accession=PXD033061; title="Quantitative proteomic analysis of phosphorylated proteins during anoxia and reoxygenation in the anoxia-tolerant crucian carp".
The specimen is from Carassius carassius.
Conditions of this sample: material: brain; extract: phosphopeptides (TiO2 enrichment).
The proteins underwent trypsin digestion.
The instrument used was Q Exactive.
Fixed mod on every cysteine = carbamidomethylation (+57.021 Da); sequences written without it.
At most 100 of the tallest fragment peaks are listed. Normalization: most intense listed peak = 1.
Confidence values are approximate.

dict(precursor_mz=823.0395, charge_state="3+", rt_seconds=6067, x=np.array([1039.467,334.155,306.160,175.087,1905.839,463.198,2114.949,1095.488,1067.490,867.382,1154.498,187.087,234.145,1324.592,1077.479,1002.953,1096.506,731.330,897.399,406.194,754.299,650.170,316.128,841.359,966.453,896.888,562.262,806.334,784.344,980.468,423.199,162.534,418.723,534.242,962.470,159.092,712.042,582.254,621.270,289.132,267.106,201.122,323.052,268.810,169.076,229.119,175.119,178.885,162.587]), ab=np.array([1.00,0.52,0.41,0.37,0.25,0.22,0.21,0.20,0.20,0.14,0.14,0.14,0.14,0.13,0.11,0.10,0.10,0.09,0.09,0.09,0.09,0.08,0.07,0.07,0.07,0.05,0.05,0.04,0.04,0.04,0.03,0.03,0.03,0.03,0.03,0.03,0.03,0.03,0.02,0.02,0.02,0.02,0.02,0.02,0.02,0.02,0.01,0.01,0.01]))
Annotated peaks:
159.092,imm. W
175.087,y3++
201.122,int. IS
229.119,int. EV
234.145,y2
267.106,int. EH
306.160,a2
316.128,int. WE
334.155,b2
406.194,y4
423.199,int. HGID
463.198,b3
534.242,y5
562.262,b4
731.330,y14++
784.344,y7
841.359,y8
896.888,y17++
1002.953,y19++
1039.467,y10
1067.490,y20++
1154.498,y11
1324.592,y13
1905.839,y18
Candidate sequences:
1. FWEVISDEHGIDPTGSYQGDSK - 99%
Modified residues: none; Theoretical neutral mass: 2466.0975 Da; Error: -0.4 ppm; Bond coverage: 14 of 21; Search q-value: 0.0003